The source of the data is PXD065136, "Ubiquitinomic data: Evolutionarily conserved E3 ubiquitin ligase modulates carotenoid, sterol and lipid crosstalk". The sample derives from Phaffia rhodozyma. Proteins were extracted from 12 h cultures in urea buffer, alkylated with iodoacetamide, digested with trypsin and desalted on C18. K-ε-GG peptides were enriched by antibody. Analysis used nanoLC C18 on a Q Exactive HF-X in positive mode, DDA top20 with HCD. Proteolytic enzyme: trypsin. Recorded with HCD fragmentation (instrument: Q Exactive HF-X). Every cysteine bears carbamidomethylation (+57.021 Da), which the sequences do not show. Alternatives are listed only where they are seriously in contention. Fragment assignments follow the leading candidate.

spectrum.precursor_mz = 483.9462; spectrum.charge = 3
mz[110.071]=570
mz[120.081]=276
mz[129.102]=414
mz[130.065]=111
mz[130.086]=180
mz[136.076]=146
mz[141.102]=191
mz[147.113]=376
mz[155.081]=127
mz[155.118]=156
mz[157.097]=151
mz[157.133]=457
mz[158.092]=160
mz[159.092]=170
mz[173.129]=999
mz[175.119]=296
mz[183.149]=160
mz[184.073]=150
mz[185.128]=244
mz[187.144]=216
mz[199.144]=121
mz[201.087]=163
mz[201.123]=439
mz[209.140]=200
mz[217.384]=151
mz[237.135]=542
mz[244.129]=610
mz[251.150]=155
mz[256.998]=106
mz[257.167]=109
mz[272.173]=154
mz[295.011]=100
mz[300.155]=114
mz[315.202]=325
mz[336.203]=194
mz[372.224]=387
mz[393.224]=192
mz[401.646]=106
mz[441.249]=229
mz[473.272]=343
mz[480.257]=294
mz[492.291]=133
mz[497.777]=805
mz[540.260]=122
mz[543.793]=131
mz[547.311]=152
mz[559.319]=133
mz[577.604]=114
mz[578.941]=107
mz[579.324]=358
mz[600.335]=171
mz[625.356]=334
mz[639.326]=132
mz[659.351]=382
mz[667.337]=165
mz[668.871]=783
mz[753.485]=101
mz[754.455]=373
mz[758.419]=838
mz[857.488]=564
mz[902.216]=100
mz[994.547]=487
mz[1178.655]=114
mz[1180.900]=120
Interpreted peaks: y1 +K 147.11, y3 +PA 315.20, y4 +G 372.22, y5 +T 473.27, y6 +W 659.35, y7 +V 758.42, y8 +V 857.49, y9 +H 994.55, y9(2+) 497.78, y10(2+) +V 547.31, y12(2+) +GV 625.36, y13(2+) +S 668.87, b2 +LS 201.12, y1-H2O 129.10, y1-NH3 130.09, a2 173.13, internal GP 155.08, internal GV 157.10, internal VV 199.14, internal VH-CO 209.14, internal VH 237.14, internal SGV 244.13, internal VVH 336.20, internal GVVH 393.22, immonium H 110.07, immonium W 159.09
Best hit: LSGVVHVVWTGPAK (confident)
PTMs: none | Formula: C68H108N18O17 | Error: +1.9 ppm | Explained intensity: 62% | Bonds covered: 11 of 13 | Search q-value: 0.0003 | From protein: Uncharacterized protein (A0A0F7SML0) | Position in protein: 122-135